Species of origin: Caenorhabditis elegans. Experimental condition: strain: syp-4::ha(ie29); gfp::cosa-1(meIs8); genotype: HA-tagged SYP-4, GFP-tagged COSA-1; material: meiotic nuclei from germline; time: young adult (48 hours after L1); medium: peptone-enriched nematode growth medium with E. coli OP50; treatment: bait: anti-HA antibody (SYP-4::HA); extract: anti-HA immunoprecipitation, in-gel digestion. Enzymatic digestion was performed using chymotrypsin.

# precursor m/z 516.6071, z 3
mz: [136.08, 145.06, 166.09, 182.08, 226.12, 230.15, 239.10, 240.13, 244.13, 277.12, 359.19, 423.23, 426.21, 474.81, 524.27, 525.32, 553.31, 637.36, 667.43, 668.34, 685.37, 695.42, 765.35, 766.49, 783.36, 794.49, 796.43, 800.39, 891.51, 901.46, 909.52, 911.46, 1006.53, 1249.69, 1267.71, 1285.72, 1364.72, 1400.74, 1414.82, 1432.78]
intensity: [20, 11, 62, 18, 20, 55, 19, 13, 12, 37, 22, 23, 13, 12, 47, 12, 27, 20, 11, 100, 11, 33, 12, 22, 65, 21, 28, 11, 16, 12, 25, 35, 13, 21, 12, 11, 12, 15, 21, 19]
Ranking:
  DGPRLEDKITKEF (confident, 99%)
Elemental formula: C68H110N18O23
Calculated monoisotopic mass: 1546.7991 Da
Mass error: +0.2 ppm
Bonds covered: 8 of 12
Source protein: Serine/threonine-protein phosphatase 5 (pph-5, Q9NES8)
Position in protein: 177-189
Species: Caenorhabditis elegans
Observed mass: 1546.799 Da
Labelled peaks:
145.06: a2
166.09: y1
230.15: TK internal
244.13: DK internal
277.12: y2-H2O
359.19: TKE internal
423.23: y3
426.21: b4
524.27: y4
637.36: y5
668.34: b6
765.35: b7-H2O
783.36: b7
911.46: b8
1006.53: b9-H2O
1364.72: b12-H2O
1432.78: y12